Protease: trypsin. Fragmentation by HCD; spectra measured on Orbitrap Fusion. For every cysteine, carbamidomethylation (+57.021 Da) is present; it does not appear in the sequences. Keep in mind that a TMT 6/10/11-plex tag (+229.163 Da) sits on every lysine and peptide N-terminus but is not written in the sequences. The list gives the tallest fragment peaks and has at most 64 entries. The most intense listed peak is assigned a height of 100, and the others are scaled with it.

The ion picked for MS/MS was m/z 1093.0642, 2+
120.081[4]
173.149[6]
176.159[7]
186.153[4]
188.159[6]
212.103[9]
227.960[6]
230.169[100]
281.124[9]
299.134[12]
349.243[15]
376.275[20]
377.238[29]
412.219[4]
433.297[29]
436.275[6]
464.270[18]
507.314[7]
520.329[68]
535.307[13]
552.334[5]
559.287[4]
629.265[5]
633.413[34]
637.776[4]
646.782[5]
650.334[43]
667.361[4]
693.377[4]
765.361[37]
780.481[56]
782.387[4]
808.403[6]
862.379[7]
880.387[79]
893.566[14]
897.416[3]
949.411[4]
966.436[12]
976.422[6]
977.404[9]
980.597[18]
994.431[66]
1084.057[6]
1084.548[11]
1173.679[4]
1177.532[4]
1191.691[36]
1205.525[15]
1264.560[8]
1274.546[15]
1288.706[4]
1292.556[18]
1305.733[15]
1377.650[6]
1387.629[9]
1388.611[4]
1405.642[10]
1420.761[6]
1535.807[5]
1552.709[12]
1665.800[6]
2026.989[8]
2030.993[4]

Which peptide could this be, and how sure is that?
FSADDDNPNSIFISGK 0.99

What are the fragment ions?
F immonium 120.081
int NP 212.103
cleaved tag 230.169
int PNS-H2O 281.124
int PNS 299.134
a1 349.243
y1 376.275
b1 377.238
int PNSI 412.219
y2 433.297
a2 436.275
b2 464.270
a3 507.314
y3 520.329
b3 535.307
int PNSIF 559.287
y4 633.413
b4 650.334
b5 765.361
y5 780.481
b6-H2O 862.379
b6 880.387
y6 893.566
a7 966.436
b7-H2O 976.422
b7-NH3 977.404
y7 980.597
b7 994.431
precursor-H2O 2+ 1084.057
precursor-NH3 2+ 1084.548
y9-H2O 1173.679
a9 1177.532
y9 1191.691
b9 1205.525
a10 1264.560
b10-H2O 1274.546
y10-NH3 1288.706
b10 1292.556
y10 1305.733
a11 1377.650
b11-H2O 1387.629
b11-NH3 1388.611
b11 1405.642
y11 1420.761
b12 1552.709
b13 1665.800

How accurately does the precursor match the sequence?
With a calculated m/z of 1093.0625, the error comes to +1.6 ppm.

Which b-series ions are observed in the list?
b1, b2, b3, b4, b5, b6, b7, b9, b10, b11, b12 and b13.

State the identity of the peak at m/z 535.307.
The peak at m/z 535.307 is b3: the first 3 residues (FSA), charge 1+.

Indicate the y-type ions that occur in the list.
y1, y2, y3, y4, y5, y6, y7, y9, y10 and y11.